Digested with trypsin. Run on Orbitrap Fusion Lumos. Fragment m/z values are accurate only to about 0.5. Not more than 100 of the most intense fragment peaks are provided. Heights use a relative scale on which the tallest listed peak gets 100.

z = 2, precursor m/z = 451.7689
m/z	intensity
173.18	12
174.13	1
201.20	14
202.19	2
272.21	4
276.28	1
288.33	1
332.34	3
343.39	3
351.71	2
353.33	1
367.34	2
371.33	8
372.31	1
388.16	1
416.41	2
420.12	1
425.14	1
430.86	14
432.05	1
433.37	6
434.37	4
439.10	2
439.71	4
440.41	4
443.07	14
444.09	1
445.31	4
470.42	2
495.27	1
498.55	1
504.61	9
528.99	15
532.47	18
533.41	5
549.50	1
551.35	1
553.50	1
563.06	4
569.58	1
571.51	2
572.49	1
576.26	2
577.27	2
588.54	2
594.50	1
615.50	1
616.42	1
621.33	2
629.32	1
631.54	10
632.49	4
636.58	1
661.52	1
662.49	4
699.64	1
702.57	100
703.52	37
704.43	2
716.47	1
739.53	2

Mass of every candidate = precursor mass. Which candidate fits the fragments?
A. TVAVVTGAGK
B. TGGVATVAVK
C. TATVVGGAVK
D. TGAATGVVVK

Selected: A, TVAVVTGAGK.

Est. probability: 99%
Peak labels: y8 = 702.57 | y8 13C = 703.52 | y6 = 532.47 | parent-18^2+ = 443.07 | b2 = 201.20 | a2 = 173.18 | y7 = 631.54 | b4 = 371.33 | y5 = 433.37 | y6 13C = 533.41 | b3 = 272.21 | y7 13C = 632.49 | y4 = 332.34 | a4 = 343.39 | b6 = 571.51 | b5 = 470.42 | b4 13C = 372.31 | b6 13C = 572.49